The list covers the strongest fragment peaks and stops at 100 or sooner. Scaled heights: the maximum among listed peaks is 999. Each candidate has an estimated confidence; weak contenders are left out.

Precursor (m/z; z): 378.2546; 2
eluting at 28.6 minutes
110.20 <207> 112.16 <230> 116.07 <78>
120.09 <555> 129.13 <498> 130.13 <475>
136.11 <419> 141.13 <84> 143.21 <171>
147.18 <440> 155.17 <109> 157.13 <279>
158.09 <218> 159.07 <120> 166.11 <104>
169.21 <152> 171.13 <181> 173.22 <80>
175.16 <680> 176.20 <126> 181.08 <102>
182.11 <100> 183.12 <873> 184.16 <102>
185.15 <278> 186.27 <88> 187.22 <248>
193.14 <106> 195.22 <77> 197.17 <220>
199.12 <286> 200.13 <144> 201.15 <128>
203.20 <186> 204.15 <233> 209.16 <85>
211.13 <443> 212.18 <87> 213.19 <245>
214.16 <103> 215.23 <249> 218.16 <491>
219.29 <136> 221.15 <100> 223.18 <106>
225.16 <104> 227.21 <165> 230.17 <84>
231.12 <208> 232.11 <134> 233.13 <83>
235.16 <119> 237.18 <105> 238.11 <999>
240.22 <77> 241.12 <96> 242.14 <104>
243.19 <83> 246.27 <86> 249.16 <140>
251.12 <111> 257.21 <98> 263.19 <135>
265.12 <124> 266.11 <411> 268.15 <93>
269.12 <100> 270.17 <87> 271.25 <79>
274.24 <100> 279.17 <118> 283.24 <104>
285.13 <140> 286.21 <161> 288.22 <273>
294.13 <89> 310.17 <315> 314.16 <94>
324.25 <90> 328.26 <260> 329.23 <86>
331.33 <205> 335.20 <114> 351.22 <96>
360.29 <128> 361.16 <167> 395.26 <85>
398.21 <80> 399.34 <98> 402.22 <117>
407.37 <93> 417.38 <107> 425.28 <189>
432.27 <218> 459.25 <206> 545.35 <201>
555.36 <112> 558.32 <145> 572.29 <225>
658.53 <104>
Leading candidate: IPLATLK 0.80 or another sequence or form 0.20
Precursor neutral mass: 754.495 Da
Fragment matches: 147.18 y1, 361.16 y3, 432.27 y4, 545.35 y5, 211.13 b2, 324.25 b3, 395.26 b4, 129.13 y1-H2O, 193.14 b2-H2O, 183.12 a2

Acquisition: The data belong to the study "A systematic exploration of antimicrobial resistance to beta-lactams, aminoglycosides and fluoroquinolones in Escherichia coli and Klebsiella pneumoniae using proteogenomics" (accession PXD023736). Material from Escherichia coli was analysed. Conditions of this sample: material: cell pellet; medium: Mueller-Hinton II broth; time: overnight culture. Proteolysis was carried out with trypsin. Fragmentation by HCD; spectra measured on Orbitrap Fusion Lumos. Low-resolution MS/MS; allow 0.5 m/z on fragment masses.